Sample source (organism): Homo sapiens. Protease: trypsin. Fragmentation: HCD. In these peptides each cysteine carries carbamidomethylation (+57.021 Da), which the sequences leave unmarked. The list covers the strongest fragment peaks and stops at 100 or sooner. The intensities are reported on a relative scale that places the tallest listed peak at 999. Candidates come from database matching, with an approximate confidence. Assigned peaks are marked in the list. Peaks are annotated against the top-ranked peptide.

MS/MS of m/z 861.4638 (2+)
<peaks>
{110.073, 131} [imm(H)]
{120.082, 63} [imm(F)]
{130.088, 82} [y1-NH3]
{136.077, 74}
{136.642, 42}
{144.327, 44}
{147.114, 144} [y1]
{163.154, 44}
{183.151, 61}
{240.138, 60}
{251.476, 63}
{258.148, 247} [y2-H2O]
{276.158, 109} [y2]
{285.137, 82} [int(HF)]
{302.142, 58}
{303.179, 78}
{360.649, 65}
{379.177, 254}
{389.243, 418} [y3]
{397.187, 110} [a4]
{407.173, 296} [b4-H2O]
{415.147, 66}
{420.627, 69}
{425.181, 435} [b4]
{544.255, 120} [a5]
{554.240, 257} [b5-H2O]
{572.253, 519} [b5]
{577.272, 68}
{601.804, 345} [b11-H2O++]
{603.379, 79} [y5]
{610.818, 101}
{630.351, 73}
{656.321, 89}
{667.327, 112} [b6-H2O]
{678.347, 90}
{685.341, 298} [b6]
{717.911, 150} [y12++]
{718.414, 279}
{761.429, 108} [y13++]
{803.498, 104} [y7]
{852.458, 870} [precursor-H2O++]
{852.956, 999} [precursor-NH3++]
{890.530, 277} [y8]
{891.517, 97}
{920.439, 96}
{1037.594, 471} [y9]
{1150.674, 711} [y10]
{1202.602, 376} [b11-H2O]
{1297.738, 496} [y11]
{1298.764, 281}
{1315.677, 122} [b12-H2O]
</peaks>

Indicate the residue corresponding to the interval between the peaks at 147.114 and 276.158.
Delta = 129.044; match: glutamate (E) (residue mass 129.043).

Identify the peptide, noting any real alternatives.
EASHFIFSSITILEK
Conf.: very high, 99%

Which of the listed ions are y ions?
y1, y2, y3, y5, y7, y8, y9, y10, y11, y12 and y13.